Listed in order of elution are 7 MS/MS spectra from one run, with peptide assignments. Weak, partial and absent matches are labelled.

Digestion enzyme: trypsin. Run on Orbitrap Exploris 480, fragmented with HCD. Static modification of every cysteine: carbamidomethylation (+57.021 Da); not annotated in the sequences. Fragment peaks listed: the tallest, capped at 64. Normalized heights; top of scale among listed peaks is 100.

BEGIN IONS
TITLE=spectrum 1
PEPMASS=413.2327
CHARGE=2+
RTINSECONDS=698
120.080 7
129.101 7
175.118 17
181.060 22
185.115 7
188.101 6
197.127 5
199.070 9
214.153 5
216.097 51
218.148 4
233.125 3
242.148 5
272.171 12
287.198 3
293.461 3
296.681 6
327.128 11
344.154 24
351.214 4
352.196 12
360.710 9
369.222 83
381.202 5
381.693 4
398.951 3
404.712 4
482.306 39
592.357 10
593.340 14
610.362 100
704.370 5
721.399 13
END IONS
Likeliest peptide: SQQLPPR
ID confidence: 90%
Mass error: +0.5 ppm; Bonds covered: 5 of 6; Neutral mass: 824.451 Da; Order not fixed by the main ion series: S1-Q2
Assigned peaks: 175.118 -> y1; 188.101 -> a2; 199.070 -> b2-NH3; 214.153 -> QL-CO internal; 216.097 -> b2; 242.148 -> QL internal; 272.171 -> y2; 327.128 -> b3-NH3; 344.154 -> b3; 351.214 -> y3-H2O; 352.196 -> y3-NH3; 369.222 -> y3; 404.712 -> precursor-NH3^2; 482.306 -> y4; 593.340 -> y5-NH3; 610.362 -> y5; 721.399 -> y6-NH3

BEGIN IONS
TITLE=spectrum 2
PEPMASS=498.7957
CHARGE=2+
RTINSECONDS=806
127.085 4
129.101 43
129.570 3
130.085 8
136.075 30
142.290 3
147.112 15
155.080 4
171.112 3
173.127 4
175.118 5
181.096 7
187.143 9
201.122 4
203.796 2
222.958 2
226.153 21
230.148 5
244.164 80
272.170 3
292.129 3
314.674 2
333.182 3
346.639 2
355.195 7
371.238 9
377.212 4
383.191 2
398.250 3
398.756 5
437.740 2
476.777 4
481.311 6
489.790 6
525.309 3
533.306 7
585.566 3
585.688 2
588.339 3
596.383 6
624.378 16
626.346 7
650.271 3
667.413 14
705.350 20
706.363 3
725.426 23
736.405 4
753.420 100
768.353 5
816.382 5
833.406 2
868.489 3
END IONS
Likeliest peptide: TLRPGVEPK
ID confidence: 80%
Not ruled out: something else, 20%
Neutral mass: 995.577 Da
Assigned peaks: 127.085 -> PG-CO internal; 129.101 -> y1-H2O; 130.085 -> y1-NH3; 147.112 -> y1; 155.080 -> PG internal; 187.143 -> a2; 226.153 -> y2-H2O; 244.164 -> y2; 355.195 -> y3-H2O; 371.238 -> b3; 377.212 -> b7^2; 383.191 -> PGVE internal; 489.790 -> precursor-H2O^2; 525.309 -> b5; 596.383 -> a6; 624.378 -> b6; 626.346 -> y6; 725.426 -> a7; 753.420 -> b7

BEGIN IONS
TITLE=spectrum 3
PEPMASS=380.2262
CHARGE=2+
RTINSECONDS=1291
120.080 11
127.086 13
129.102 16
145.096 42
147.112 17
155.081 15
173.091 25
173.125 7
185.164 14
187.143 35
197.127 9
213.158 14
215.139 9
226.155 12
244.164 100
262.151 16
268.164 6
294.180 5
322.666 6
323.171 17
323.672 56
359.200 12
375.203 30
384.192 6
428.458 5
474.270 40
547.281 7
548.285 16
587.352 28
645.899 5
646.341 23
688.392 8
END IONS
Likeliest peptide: ATIVMPK
ID confidence: 95%
Mass error: +2.4 ppm; Bonds covered: 5 of 6; Neutral mass: 758.438 Da; Order not fixed by the main ion series: A1-T2
Assigned peaks: 129.102 -> y1-H2O; 145.096 -> a2; 147.112 -> y1; 155.081 -> b2-H2O; 173.091 -> b2; 185.164 -> IV-CO internal; 187.143 -> TI-CO internal; 197.127 -> TI-H2O internal; 213.158 -> IV internal; 215.139 -> TI internal; 226.155 -> y2-H2O; 244.164 -> y2; 268.164 -> b3-H2O; 294.180 -> y5^2; 375.203 -> y3; 474.270 -> y4; 587.352 -> y5

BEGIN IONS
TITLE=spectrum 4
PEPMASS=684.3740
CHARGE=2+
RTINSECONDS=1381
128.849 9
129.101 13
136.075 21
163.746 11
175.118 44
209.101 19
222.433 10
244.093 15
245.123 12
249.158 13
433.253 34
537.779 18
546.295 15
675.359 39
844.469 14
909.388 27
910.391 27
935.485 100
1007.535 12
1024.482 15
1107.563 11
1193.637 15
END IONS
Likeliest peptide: LYRPGSVAYVSR
ID confidence: 80%
Not ruled out: something else, 20%
Neutral mass: 1366.733 Da
Assigned peaks: 136.075 -> Y immonium; 175.118 -> y1; 245.123 -> y2-NH3; 249.158 -> a2; 433.253 -> b3; 537.779 -> y10-NH3^2; 546.295 -> y10^2; 675.359 -> precursor-H2O^2; 844.469 -> b8; 935.485 -> y9; 1007.535 -> b9; 1193.637 -> b11

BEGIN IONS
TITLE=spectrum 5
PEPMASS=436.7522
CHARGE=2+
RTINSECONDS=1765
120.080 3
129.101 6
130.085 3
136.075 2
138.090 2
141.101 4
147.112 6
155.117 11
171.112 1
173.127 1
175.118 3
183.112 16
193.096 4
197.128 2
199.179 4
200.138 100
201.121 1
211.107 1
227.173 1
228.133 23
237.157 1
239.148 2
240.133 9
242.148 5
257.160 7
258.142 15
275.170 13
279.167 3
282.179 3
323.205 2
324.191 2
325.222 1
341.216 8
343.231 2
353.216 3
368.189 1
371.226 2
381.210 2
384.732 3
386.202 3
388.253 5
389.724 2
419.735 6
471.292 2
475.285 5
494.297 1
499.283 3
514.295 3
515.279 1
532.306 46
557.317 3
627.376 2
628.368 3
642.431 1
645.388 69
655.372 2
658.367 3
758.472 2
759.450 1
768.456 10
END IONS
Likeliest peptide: no reliable match
Neutral mass: 871.490 Da

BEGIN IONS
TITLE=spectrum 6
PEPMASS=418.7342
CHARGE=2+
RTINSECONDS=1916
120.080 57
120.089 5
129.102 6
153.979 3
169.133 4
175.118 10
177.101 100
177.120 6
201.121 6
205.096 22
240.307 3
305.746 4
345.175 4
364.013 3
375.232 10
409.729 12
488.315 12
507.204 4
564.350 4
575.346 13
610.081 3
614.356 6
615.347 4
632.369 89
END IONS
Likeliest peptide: GFGSLSLR
ID confidence: 90%
Mass error: -1.6 ppm; Bonds covered: 5 of 7; Neutral mass: 835.454 Da; Order not fixed by the main ion series: G1-F2, S6-L7
Assigned peaks: 120.080 -> F immonium; 175.118 -> y1; 177.101 -> a2; 201.121 -> SL internal; 205.096 -> b2; 345.175 -> GSLS internal; 375.232 -> y3; 409.729 -> precursor-H2O^2; 488.315 -> y4; 575.346 -> y5; 614.356 -> y6-H2O; 615.347 -> y6-NH3; 632.369 -> y6

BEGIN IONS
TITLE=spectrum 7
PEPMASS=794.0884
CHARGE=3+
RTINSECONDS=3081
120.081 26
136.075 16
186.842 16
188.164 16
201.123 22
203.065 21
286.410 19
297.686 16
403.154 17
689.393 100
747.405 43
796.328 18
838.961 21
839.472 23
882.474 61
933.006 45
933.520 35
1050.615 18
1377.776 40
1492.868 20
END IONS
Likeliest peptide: no reliable match
Neutral mass: 2379.243 Da